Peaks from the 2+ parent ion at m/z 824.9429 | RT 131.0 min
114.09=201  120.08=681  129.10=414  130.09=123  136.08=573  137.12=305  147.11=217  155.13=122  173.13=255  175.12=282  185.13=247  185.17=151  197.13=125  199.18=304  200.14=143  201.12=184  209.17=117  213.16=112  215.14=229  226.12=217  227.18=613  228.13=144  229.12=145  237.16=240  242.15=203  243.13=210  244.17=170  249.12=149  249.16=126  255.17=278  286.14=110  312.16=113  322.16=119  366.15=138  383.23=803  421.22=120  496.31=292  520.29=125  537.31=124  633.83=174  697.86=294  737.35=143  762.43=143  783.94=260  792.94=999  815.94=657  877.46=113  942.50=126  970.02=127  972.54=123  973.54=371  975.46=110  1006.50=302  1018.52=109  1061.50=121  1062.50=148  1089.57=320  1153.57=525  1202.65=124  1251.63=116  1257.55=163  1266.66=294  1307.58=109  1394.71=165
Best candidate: (ac)-VLQLFEDNKVVM(ox)R (high, 85%)
Mods: acetylation on the N-terminus and oxidation on M12
Elemental formula: C73H121N19O22S
Mass error: +3.5 ppm
Bonds covered: 10 of 12
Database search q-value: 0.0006
Neutral mass: 1647.871 Da
Labelled peaks: 114.09: a1 | 120.08: imm(F) | 175.12: y1 | 227.18: a2 | 237.16: b2-H2O | 242.15: int(LQ) | 255.17: b2 | 322.16: y2 | 383.23: b3 | 421.22: y3 | 496.31: b4 | 520.29: y4 | 633.83: y10(2+) | 697.86: y11(2+) | 762.43: y6 | 792.94: prec-CH4SO(2+) | 815.94: prec-H2O(2+) | 877.46: y7 | 942.50: y8-CH4SO | 1006.50: y8 | 1089.57: y9-CH4SO | 1153.57: y9 | 1202.65: y10-CH4SO | 1266.66: y10 | 1394.71: y11

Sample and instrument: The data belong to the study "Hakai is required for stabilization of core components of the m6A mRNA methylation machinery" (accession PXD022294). In terms of species, the sample is from Drosophila melanogaster. Sample details: strain: S2R+; material: cells; silac mix: Hakai knockdown (heavy) vs lacZ control knockdown (light), forward. Protease: trypsin. Which instrument and fragmentation? Q Exactive Plus and HCD.